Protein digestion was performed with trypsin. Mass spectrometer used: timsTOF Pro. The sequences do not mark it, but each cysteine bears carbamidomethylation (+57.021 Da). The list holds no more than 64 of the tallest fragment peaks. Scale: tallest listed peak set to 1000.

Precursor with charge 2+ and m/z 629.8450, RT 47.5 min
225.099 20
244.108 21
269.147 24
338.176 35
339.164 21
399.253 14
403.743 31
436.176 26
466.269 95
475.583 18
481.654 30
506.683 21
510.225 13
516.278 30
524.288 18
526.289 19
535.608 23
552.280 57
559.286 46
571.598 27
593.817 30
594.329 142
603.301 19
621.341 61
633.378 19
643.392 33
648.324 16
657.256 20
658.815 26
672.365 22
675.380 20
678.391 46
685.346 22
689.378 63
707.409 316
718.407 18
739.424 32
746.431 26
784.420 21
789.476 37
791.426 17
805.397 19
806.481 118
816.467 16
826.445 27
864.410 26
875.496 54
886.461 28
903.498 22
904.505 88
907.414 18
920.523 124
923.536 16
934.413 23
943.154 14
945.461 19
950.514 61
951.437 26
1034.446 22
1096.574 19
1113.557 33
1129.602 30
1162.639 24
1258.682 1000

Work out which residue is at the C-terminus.
K = lysine.

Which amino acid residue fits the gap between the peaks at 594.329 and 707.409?
Gap: 113.080 | Match: leucine or isoleucine (L/I) | Residue mass: 113.084

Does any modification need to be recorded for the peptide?
Yep: cyclisation to pyroglutamate on the N-terminus.

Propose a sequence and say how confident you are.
{"(-17.03)-QVQNVLQRYK": "99%"}

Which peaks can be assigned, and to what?
prec+ 1258.682; y5+ 707.409; y4+ 594.329; y7+ 920.523; y6+ 806.481; y3+ 466.269; b5+ 552.280; y6++ 403.743; y8-NH3++ 516.278; b4-NH3+ 436.176; y7-NH3+ 903.498; b3+ 339.164; b6-NH3+ 648.324